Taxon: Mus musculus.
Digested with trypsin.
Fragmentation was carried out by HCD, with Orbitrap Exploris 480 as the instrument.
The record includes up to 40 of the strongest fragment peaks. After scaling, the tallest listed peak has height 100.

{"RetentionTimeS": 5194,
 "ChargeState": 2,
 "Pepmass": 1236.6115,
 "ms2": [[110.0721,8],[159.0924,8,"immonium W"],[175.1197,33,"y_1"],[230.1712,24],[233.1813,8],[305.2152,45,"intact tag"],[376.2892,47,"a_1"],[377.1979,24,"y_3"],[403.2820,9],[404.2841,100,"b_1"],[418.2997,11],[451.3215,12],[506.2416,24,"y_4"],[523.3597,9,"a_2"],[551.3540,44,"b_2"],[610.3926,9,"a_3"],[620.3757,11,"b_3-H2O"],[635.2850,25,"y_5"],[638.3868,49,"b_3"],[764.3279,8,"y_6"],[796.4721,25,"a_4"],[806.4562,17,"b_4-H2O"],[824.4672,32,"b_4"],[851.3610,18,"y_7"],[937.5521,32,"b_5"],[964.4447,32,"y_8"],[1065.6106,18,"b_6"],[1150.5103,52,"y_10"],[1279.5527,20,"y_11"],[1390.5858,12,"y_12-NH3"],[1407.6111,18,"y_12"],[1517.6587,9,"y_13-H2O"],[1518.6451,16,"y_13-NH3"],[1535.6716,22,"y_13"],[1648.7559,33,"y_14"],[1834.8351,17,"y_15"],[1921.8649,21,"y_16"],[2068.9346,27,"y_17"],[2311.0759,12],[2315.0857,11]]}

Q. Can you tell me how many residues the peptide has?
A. 18 residues.

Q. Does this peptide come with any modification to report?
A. Reportable modification: yes; a TMTpro tag on the N-terminus.

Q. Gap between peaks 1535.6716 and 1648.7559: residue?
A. The peaks are 113.0843 apart, matching leucine or isoleucine (L/I) with residue mass 113.0841.

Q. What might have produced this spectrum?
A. (+304.21)-VFSWLQQEGELSEEEMAR, 0.99

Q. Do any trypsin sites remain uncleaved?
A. No site was missed.